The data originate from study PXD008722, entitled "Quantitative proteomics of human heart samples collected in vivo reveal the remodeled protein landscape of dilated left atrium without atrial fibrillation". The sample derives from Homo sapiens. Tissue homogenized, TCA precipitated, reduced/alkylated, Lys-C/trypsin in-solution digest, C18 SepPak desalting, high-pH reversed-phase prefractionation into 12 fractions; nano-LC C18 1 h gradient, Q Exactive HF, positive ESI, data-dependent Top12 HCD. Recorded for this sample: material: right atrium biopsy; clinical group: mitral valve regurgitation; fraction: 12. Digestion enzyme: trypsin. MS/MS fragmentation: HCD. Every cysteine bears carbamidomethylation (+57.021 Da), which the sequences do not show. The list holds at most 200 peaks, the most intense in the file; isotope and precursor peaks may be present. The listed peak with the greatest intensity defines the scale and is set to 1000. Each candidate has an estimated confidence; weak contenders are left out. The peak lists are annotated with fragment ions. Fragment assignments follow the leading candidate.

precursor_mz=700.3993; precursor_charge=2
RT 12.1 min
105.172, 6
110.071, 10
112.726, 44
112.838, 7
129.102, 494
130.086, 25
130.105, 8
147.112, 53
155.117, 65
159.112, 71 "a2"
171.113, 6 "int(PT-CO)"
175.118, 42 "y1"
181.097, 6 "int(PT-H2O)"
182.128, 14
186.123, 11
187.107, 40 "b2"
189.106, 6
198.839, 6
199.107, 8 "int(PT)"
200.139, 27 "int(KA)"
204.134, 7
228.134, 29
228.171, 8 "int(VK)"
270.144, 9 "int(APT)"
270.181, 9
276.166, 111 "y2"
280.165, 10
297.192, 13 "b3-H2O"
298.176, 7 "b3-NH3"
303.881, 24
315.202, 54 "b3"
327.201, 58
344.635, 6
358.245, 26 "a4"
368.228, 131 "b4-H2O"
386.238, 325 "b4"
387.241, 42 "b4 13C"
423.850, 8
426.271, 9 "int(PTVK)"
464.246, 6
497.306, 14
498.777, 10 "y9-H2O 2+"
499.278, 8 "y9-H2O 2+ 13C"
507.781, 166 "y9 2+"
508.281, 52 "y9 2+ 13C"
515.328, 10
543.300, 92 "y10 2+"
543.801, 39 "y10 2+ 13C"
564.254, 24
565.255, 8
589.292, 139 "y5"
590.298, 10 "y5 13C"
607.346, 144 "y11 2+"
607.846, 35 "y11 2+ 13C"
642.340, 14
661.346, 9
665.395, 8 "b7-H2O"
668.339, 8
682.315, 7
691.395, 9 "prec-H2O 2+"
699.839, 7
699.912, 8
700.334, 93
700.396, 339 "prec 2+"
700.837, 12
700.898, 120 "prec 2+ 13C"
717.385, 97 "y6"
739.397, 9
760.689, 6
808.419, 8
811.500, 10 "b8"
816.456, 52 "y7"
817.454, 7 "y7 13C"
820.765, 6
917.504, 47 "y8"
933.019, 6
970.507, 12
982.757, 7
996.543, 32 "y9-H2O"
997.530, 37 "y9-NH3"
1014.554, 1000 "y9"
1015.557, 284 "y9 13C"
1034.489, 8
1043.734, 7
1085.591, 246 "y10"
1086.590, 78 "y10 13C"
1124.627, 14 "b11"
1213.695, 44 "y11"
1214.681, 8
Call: SVKAPTVKPSETR
Match probability: 0.99
Molecular formula: C60H106N18O20
Monoisotopic mass: 1398.7831 Da
Mass error: +0.7 ppm
Share of listed intensity explained: 77%
Backbone bonds with an ion: 9 of 12
Protein: Titin (TTN, Q8WZ42)
Protein positions: 858-870
Precursor neutral mass: 1398.784 Da
Residues whose order the peaks leave open: S1-V2, P9-E11